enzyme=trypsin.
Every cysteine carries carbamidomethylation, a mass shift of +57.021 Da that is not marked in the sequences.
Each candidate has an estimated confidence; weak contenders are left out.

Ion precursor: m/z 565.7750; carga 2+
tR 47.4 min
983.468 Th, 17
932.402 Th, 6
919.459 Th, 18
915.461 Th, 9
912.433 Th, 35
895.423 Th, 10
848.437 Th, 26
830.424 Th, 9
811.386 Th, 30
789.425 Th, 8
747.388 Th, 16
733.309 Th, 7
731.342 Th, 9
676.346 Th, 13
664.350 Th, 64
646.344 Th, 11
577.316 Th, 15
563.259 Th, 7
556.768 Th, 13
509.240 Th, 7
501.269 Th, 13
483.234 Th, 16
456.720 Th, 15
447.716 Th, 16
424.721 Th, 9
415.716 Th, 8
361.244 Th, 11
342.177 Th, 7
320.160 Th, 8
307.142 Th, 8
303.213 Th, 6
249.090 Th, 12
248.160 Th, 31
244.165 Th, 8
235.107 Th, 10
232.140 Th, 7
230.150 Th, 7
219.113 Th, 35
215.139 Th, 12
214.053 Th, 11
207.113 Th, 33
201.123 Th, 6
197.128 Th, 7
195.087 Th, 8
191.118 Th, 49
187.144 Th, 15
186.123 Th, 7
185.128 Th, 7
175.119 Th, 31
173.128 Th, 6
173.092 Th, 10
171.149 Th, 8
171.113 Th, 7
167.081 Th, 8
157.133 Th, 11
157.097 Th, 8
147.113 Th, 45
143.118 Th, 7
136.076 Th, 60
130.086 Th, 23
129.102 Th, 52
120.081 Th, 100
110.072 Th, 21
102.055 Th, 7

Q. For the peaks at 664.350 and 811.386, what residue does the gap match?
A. Observed 147.036, residue mass 147.035, matched to methionine (M) with oxidation.

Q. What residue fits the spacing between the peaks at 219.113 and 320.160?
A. Gap of 101.047 observed, consistent with residue mass 101.048 for threonine (T).

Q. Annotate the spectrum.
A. y1 147.113; y2 248.160; y3 361.244; y5 577.316; y6 664.350; y7 811.386; y8 912.433; y8++ 456.720; y9 983.468; b2 219.113; b3 320.160; y1-H2O 129.102; y1-NH3 130.086; y2-H2O 230.150; y6-H2O 646.344; y7-CH4SO 747.388; y8-CH4SO 848.437; y8-CH4SO++ 424.721; y8-H2O++ 447.716; y9-H2O++ 483.234; a2 191.118; parent-H2O++ 556.768; AT internal 173.092; IT-CO internal 187.144; IT-H2O internal 197.128; IT internal 215.139; TM[Oxidation] internal 249.090; imm(E) 102.055; imm(F) 120.081

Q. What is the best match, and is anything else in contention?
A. FATM[Oxidation]SSEITK
Confidence: 99%

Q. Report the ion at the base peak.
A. That peak, m/z 120.081, is imm(F): the immonium ion of phenylalanine.

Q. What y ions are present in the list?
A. y1, y2, y3, y5, y6, y7, y8 and y9.